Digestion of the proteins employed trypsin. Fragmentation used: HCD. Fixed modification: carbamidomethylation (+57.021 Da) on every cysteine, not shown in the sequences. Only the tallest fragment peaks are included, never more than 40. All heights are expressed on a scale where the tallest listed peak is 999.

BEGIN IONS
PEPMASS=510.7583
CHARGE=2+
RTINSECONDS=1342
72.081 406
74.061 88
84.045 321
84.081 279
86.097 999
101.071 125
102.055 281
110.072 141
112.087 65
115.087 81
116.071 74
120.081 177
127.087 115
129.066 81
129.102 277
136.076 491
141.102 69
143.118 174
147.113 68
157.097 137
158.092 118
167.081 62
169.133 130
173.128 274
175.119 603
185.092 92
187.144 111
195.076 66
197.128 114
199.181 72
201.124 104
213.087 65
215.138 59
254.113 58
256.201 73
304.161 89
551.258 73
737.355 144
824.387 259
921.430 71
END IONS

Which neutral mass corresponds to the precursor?
Neutral mass: 1019.502 Da; formula: (m/z − 1.00728) × 2.

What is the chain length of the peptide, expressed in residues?
9 residues in total.

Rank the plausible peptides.
VPSSVNFDR
Confidence in the match: very strong, 99%
Could also be: none

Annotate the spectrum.
| m/z | ion |
|---|---|
| 72.081 | V immonium |
| 112.087 | R-NH3 immonium |
| 120.081 | F immonium |
| 158.092 | y1-NH3 |
| 169.133 | a2 |
| 175.119 | y1 |
| 197.128 | b2 |
| 551.258 | y4 |
| 737.355 | y6 |
| 824.387 | y7 |

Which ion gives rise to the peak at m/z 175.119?
The peak at m/z 175.119 is y1: the last residue (R), charge 1+.

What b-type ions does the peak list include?
b2.

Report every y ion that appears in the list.
y1, y4, y6 and y7.